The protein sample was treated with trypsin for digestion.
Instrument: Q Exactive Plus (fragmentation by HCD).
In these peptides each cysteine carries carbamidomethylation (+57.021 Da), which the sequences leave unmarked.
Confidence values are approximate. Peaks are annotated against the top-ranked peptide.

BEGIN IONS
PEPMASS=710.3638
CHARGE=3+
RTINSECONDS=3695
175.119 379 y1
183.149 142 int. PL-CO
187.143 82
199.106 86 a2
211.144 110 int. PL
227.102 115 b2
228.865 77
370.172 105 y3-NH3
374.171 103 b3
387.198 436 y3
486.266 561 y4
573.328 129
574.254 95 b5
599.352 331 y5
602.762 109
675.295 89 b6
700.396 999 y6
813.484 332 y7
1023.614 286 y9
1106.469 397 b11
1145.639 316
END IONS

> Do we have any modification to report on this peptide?
Negative.

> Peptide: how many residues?
Residue count: 20.

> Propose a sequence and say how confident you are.
PEFAETSSAADPLITLVPDR [99%]